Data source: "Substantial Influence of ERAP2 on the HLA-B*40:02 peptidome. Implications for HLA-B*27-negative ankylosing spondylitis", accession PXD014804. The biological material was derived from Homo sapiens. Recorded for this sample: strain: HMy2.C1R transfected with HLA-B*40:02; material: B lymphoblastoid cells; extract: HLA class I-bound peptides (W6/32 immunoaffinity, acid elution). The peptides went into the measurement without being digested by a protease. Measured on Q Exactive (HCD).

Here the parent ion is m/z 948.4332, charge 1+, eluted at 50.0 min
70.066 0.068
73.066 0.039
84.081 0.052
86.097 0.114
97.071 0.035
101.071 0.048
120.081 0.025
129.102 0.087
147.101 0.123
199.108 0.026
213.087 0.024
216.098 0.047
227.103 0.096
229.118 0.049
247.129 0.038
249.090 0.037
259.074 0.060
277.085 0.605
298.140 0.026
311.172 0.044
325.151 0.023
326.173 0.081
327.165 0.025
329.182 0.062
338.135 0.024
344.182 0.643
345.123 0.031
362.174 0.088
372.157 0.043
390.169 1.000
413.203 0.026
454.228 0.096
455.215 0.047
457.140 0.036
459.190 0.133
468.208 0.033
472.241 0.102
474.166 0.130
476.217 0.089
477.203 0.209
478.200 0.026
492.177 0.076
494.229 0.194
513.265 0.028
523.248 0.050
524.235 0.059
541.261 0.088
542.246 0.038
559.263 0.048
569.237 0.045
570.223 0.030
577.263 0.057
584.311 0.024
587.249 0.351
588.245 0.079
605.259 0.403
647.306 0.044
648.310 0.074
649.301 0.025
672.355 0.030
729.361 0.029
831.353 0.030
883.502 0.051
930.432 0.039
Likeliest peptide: M[Oxidation]ELSQPEV
Match probability: 99%
Chemical formula: C39H65N9O16S; Error: -1.1 ppm; Matched intensity: 73%; Protein match: Protein mono-ADP-ribosyltransferase PARP4 (PARP4, Q9UKK3); Taxon: Homo sapiens; Neutral mass: 947.426 Da; Order taken from the database: M1-E2
Fragment matches:
70.066 0.068 imm(P)
73.066 0.039 unassigned
84.081 0.052 unassigned
86.097 0.114 imm(L/I)
97.071 0.035 unassigned
101.071 0.048 imm(Q)
120.081 0.025 unassigned
129.102 0.087 unassigned
147.101 0.123 unassigned
199.108 0.026 int PE-CO
213.087 0.024 b2-CH4SO
216.098 0.047 int SQ
227.103 0.096 int PE
229.118 0.049 y2-H2O
247.129 0.038 y2
249.090 0.037 a2
259.074 0.060 unassigned
277.085 0.605 b2
298.140 0.026 unassigned
311.172 0.044 int LSQ-H2O
325.151 0.023 unassigned
326.173 0.081 y3-H2O
327.165 0.025 unassigned
329.182 0.062 int LSQ
338.135 0.024 unassigned
344.182 0.643 y3
345.123 0.031 unassigned
362.174 0.088 a3
372.157 0.043 unassigned
390.169 1.000 b3
413.203 0.026 b4-CH4SO
454.228 0.096 y4-H2O
455.215 0.047 y4-NH3
457.140 0.036 unassigned
459.190 0.133 b4-H2O
468.208 0.033 unassigned
472.241 0.102 y4
474.166 0.130 unassigned
476.217 0.089 unassigned
477.203 0.209 b4
478.200 0.026 unassigned
492.177 0.076 unassigned
494.229 0.194 unassigned
513.265 0.028 unassigned
523.248 0.050 unassigned
524.235 0.059 unassigned
541.261 0.088 y5-H2O
542.246 0.038 y5-NH3
559.263 0.048 unassigned
569.237 0.045 unassigned
570.223 0.030 unassigned
577.263 0.057 a5
584.311 0.024 unassigned
587.249 0.351 b5-H2O
588.245 0.079 unassigned
605.259 0.403 b5
647.306 0.044 unassigned
648.310 0.074 unassigned
649.301 0.025 unassigned
672.355 0.030 y6
729.361 0.029 unassigned
831.353 0.030 b7
883.502 0.051 unassigned
930.432 0.039 precursor-H2O